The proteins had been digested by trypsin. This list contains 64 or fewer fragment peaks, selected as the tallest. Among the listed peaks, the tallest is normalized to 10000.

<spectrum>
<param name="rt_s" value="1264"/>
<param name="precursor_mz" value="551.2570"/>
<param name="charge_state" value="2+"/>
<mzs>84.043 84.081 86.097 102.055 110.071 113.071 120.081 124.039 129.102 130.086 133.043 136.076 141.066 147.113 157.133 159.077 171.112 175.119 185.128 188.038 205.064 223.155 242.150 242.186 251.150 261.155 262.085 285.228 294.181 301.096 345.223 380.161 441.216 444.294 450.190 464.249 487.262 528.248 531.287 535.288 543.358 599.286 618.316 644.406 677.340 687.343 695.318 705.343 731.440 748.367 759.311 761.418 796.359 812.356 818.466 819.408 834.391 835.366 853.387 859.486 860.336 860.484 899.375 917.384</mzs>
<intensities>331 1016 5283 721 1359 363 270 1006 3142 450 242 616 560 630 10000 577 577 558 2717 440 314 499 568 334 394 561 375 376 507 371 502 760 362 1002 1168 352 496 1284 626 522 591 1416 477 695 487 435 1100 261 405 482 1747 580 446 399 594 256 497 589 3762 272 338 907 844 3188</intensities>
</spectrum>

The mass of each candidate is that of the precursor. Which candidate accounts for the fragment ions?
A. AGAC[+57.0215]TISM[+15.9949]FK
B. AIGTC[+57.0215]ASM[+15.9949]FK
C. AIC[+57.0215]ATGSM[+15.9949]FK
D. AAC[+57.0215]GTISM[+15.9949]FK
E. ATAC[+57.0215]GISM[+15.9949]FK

Option B.

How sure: 0.99
Assigned peaks: 147.113 = y1, 294.181 = y2, 441.216 = y3, 528.248 = y4, 599.286 = y5, 759.311 = y6, 380.161 = y6++, 917.384 = y8, 185.128 = b2, 242.150 = b3, 129.102 = y1-H2O, 130.086 = y1-NH3, 464.249 = y4-CH4SO, 535.288 = y5-CH4SO, 695.318 = y6-CH4SO, 853.387 = y8-CH4SO, 899.375 = y8-H2O, 450.190 = y8-H2O++, 157.133 = a2, 141.066 = int. GT-H2O, 159.077 = int. GT, 171.112 = int. IG, 262.085 = int. TC[+57.0215], 84.081 = imm. K-NH3, 86.097 = imm. L/I, 120.081 = imm. F, 133.043 = imm. C(cam)